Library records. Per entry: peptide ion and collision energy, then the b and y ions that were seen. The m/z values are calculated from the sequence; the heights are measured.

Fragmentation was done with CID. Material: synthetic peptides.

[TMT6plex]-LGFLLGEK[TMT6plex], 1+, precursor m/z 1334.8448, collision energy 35
> 376.276|14.9 y1
> 400.276|14.9 b2
> 505.318|14.9 y2
> 547.344|76.1 b3
> 562.340|97.0 y3
> 660.428|100.0 b4
> 675.424|53.7 y4
> 773.512|80.6 b5
> 788.508|34.3 y5
> 830.534|29.9 b6
> 935.576|11.9 y6
> 959.576|71.6 b7
> 992.598|76.1 y7

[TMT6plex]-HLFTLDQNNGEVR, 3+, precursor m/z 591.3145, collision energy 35
> 175.119|3.0 y1
> 230.629|3.0 y4++
> 240.660|2.0 b2++
> 274.187|14.0 y2
> 287.651|1.0 y5++
> 314.194|11.0 b3++
> 344.672|3.0 y6++
> 364.718|31.0 b4++
> 367.229|7.0 b1
> 403.230|3.0 y3
> 408.702|10.0 y7++
> 421.260|13.0 b5++
> 460.251|24.0 y4
> 466.215|11.0 y8++
> 478.774|65.0 b6++
> 480.313|15.0 b2
> 522.757|10.0 y9++
> 542.803|100.0 b7++
> 573.281|37.0 y10++
> 574.294|36.0 y5
> 599.825|11.0 b8++
> 627.382|22.0 b3
> 646.815|2.0 y11++
> 656.846|23.0 b9++
> 685.357|15.0 b10++
> 688.337|39.0 y6
> 703.357|11.0 y12++
> 728.429|22.0 b4
> 749.878|33.0 b11++
> 799.412|36.0 b12++
> 816.396|22.0 y7
> 841.513|13.0 b5
> 931.423|36.0 y8
> 956.540|10.0 b6
> 1044.507|3.0 y9
> 1084.599|1.0 b7
> 1145.555|1.0 y10

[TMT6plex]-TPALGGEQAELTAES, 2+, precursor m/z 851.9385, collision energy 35
> 331.218|5.0 b1
> 407.177|2.0 y4
> 428.271|1.0 b2
> 499.308|5.0 b3
> 520.261|3.0 y5
> 612.392|6.0 b4
> 649.304|18.0 y6
> 669.413|2.0 b5
> 720.341|2.0 y7
> 726.435|100.0 b6
> 855.477|2.0 b7
> 983.536|4.0 b8
> 1054.573|6.0 b9
> 1091.485|2.0 y11
> 1183.616|11.0 b10
> 1204.569|1.0 y12
> 1296.700|12.0 b11
> 1372.659|3.0 y14
> 1397.747|5.0 b12
> 1468.785|2.0 b13

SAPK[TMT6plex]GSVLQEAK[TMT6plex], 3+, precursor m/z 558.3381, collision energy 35
> 256.129|3.7 b3
> 335.708|3.7 b5++
> 352.711|14.8 y4++
> 376.276|66.7 y1
> 379.224|7.4 b6++
> 409.253|20.4 y5++
> 428.758|22.2 b7++
> 447.313|100.0 y2
> 458.787|11.1 y6++
> 485.300|37.0 b8++
> 502.303|14.8 y7++
> 530.814|18.5 y8++
> 549.329|77.8 b9++
> 576.355|98.1 y3
> 613.851|74.1 b10++
> 649.369|31.5 b11++
> 670.409|5.6 b5
> 704.414|66.7 y4
> 709.443|5.6 y9++
> 757.441|18.5 b6
> 817.498|25.9 y5
> 856.509|24.1 b7
> 916.567|3.7 y6
> 969.593|13.0 b8

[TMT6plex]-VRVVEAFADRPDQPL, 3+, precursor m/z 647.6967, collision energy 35
> 229.155|10.8 y2
> 243.174|2.7 b2++
> 342.242|2.7 b4++
> 406.763|16.2 b5++
> 442.282|5.4 b6++
> 515.816|10.8 b7++
> 551.335|8.1 b8++
> 569.293|2.7 y5
> 608.848|67.5 b9++
> 629.807|2.7 y11++
> 679.341|2.7 y12++
> 683.477|2.7 b4
> 686.899|16.2 b10++
> 725.394|16.2 y6
> 792.938|100.0 b12++
> 812.519|5.4 b5
> 840.421|5.4 y7
> 856.968|78.4 b13++
> 883.556|5.4 b6
> 911.458|8.1 y8
> 1058.526|2.7 y9
> 1129.564|5.4 y10
> 1216.689|2.7 b9

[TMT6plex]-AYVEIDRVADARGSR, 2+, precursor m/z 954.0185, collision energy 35
> 319.172|3.0 y3
> 464.271|3.0 b2
> 494.276|1.5 y9++
> 546.311|44.8 y5
> 563.339|3.0 b3
> 681.367|1.5 b10++
> 692.382|13.4 b4
> 794.936|3.0 b12++
> 805.466|3.0 b5
> 823.447|11.9 b13++
> 831.443|7.5 y8
> 866.963|76.1 b14++
> 920.493|83.6 b6
> 987.544|23.9 y9
> 1076.594|3.0 b7
> 1215.655|1.5 y11
> 1246.699|4.5 b9
> 1344.698|11.9 y12
> 1361.726|100.0 b10
> 1588.865|3.0 b12
> 1645.886|3.0 b13
> 1732.918|1.5 b14

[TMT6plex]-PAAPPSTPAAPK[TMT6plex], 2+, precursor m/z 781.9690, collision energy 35
> 327.223|1.0 b1
> 376.276|18.0 y1
> 398.260|29.0 b2
> 469.297|54.0 b3
> 473.328|65.0 y2
> 499.298|14.0 y8++
> 544.366|12.0 y3
> 547.824|22.0 y9++
> 566.350|6.0 b4
> 583.343|3.0 y10++
> 615.403|7.0 y4
> 618.861|2.0 y11++
> 663.403|3.0 b5
> 712.456|37.0 y5
> 750.435|47.0 b6
> 813.503|7.0 y6
> 851.482|16.0 b7
> 900.535|6.0 y7
> 948.535|2.0 b8
> 997.588|10.0 y8
> 1019.572|8.0 b9
> 1090.609|32.0 b10
> 1094.641|100.0 y9
> 1165.678|7.0 y10
> 1187.662|4.0 b11
> 1236.715|1.0 y11